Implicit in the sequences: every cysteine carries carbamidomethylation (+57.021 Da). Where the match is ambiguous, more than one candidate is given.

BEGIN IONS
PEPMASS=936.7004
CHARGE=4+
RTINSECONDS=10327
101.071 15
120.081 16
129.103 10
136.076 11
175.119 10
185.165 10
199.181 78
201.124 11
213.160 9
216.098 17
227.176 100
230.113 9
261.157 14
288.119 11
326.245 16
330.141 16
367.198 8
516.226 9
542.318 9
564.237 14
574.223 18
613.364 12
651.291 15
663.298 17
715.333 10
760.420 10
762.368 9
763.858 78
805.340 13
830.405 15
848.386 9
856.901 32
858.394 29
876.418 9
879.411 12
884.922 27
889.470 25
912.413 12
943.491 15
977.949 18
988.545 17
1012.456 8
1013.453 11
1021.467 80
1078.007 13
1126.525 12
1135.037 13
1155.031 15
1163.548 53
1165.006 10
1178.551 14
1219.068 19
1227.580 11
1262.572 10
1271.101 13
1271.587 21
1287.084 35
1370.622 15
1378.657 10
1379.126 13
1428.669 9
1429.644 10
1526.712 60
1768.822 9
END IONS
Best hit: LLVTDAFEVNTSQGNISNQWPGGHGLEDLSSSENK
Certainty: 0.99
Alternative assignments: none
Modifications: none; Theoretical neutral mass: 3742.7711 Da; Mass error: +0.4 ppm; Intensity explained: 73%; Protein match: Poly [ADP-ribose] polymerase (PARP4, A0A8V0XGA9); Protein's organism: Gallus gallus; Residues the ladder does not order: T4-D5, N10-T11, N18-Q19, G22-H24, G25-E27, D28-L29, S30-E33, N34-K35
Peaks accounted for: b2 = 227.18, y19²⁺ = 1021.47, y15²⁺ = 763.86, a2 = 199.18, y15 = 1526.71, y22²⁺ = 1163.55, y16²⁺ = 856.90, b8 = 889.47, y23-NH3²⁺ = 1219.07, y18²⁺ = 977.95, b9 = 988.55, internal NT = 216.10, internal SNQ = 330.14, imm. F = 120.08, b3 = 326.25, imm. Q = 101.07, y6 = 651.29, y22-NH3²⁺ = 1155.03, y11 = 1178.55, y2 = 261.16, y24²⁺ = 1271.10, y20²⁺ = 1078.01, y21²⁺ = 1135.04, y21-NH3²⁺ = 1126.53, y8 = 879.41, b6 = 613.36, y17-NH3²⁺ = 912.41, y23²⁺ = 1227.58, internal VT = 201.12, internal TDA = 288.12, y1-H2O = 129.10, y14²⁺ = 715.33, b7 = 760.42, internal LV-CO = 185.17, y14 = 1429.64, y24-NH3²⁺ = 1262.57, y4-H2O²⁺ = 230.11, internal LV = 213.16, b5 = 542.32, y16-NH3²⁺ = 848.39, y19-H2O²⁺ = 1012.46

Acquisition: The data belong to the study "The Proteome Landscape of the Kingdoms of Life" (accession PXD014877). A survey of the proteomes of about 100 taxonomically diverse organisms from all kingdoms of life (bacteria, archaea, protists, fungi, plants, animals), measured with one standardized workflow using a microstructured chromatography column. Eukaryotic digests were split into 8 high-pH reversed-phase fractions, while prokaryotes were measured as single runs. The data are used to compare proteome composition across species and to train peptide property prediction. Experimental condition: organism: Gallus gallus; fraction: high-pH fraction 7. Protease used: trypsin. Instrument: Q Exactive; fragmentation: HCD.